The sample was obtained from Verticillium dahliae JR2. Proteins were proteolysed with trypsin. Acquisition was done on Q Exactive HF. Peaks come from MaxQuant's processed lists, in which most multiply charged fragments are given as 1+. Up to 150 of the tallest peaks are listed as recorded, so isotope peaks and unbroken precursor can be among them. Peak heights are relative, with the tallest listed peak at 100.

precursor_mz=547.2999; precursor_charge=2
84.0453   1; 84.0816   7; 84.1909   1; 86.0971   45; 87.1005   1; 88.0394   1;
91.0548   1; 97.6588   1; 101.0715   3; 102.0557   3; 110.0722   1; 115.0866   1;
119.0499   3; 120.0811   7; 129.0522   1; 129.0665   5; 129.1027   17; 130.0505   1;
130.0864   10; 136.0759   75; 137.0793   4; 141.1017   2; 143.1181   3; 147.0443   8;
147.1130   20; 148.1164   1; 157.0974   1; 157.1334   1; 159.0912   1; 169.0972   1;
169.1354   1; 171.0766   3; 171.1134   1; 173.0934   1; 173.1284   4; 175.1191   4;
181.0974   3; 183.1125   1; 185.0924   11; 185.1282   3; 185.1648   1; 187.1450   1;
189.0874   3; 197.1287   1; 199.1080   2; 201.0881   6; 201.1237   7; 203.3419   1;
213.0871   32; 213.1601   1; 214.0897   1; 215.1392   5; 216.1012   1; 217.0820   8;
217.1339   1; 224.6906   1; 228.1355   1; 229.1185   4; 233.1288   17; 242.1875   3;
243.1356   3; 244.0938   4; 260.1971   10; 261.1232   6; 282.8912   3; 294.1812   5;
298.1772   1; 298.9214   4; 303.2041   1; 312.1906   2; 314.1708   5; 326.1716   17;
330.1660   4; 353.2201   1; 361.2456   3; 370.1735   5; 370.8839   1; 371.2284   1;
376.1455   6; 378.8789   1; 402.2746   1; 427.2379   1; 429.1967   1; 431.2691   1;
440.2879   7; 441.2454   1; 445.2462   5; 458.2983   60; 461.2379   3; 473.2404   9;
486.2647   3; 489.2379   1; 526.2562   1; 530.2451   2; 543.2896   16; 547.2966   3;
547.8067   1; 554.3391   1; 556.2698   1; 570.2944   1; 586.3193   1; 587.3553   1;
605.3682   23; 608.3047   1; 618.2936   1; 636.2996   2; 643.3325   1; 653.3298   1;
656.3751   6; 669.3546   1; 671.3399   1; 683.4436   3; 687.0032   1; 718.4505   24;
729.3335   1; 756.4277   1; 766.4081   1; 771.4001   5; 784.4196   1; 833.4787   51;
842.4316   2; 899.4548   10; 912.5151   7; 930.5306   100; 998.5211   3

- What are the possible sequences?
  YPDLFPTLK
ID confidence: high, 99%

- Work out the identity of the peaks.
  84.0816 imm(K-17), 86.0971 imm(L/I), 87.1005 imm(L/I) iso1, 88.0394 imm(D), 120.0811 imm(F), 129.1027 y1-18, 130.0864 y1-17, 136.0759 imm(Y), 137.0793 imm(Y) iso1, 147.1130 y1, 148.1164 y1 iso1, 171.1134 internal PT-28, 181.0974 internal PT-18, 185.0924 internal PD-28, 187.1450 internal TL-28, 197.1287 internal TL-18, 199.1080 internal PT, 201.1237 internal DL-28, 213.0871 internal PD, 214.0897 internal PD iso1, 215.1392 internal TL, 229.1185 internal DL, 233.1288 a2, 242.1875 y2-18, 260.1971 y2, 261.1232 b2, 294.1812 y5-18^2+, 312.1906 internal PTL, 326.1716 internal PDL, 361.2456 y3, 440.2879 y4-18, 458.2983 y4, 461.2379 a4, 473.2404 internal PDLF, 489.2379 b4, 547.2966 precursor^2+, 570.2944 internal PDLFP, 587.3553 y5-18, 605.3682 y5, 608.3047 a5, 618.2936 b5-18, 636.2996 b5, 671.3399 internal PDLFPT, 718.4505 y6, 833.4787 y7, 912.5151 y8-18, 930.5306 y8